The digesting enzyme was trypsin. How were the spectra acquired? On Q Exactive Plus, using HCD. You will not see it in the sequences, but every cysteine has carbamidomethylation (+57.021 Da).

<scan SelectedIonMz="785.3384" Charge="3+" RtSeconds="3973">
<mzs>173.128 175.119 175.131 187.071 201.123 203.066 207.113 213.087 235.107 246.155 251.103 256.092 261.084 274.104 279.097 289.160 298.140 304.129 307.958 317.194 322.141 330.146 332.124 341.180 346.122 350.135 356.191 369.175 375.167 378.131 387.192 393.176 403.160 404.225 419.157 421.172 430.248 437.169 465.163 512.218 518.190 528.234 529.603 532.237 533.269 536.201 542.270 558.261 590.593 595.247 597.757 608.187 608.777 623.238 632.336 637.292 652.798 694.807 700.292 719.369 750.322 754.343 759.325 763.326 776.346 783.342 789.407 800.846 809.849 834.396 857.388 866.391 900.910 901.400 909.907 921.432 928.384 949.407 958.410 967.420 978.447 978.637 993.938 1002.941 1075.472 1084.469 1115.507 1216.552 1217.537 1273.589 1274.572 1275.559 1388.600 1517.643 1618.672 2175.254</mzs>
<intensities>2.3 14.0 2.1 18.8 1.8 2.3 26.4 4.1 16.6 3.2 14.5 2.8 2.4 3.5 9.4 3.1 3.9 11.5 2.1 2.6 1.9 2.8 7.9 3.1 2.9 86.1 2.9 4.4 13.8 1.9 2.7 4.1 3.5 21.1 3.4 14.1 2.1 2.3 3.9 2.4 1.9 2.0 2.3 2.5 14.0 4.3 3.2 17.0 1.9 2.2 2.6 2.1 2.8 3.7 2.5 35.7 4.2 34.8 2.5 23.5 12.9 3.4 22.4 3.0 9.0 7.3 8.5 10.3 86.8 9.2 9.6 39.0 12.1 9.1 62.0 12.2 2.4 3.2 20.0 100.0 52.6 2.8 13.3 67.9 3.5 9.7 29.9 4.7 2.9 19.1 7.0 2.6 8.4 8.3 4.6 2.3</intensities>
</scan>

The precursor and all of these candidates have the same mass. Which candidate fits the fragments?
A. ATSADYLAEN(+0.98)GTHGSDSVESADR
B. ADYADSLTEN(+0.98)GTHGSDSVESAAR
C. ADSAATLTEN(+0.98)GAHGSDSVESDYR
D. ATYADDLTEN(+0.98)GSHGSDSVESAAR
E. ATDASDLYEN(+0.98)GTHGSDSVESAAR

It is B, ADYADSLTEN(+0.98)GTHGSDSVESAAR. Counting the matched b and y ions gives 1 for A, 30 for B, 5 for C, 13 for D and 20 for E.

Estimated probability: 99%
Fragment matches: 967.42 (y19++), 809.85 (y16++), 350.14 (b3), 1002.94 (y20++), 909.91 (y18++), 978.45 (y10), 866.39 (y17++), 637.29 (y13++), 694.81 (y14++), 1115.51 (y11), 207.11 (int YA-CO), 719.37 (y7), 759.33 (y15++), 404.23 (y4), 958.41 (y19-H2O++), 1273.59 (y13), 187.07 (b2), 558.26 (y11++), 235.11 (int YA), 251.10 (int DY-CO), 421.17 (b4), 533.27 (y5), 175.12 (y1), 993.94 (y20-H2O++), 750.32 (y15-H2O++), 921.43 (y9), 900.91 (y18-H2O++), 800.85 (y16-H2O++), 1084.47 (y21++), 857.39 (y17-H2O++), 279.10 (int DY), 834.40 (y8), 901.40 (y18-NH3++), 1388.60 (y14), 1517.64 (y15), 332.12 (b3-H2O), 1216.55 (y12), 536.20 (b5), 393.18 (a4), 465.16 (int DYAD), 274.10 (int ADS), 403.16 (b4-H2O), 1075.47 (y21-H2O++), 246.16 (y2), 346.12 (int TEN(+0.98)), 256.09 (int ADS-H2O), 608.78 (y12++), 317.19 (y3), 632.34 (y6), 173.13 (int SL-CO), 203.07 (int DS), 437.17 (int YADS), 322.14 (a3), 518.19 (b5-H2O), 201.12 (int SL)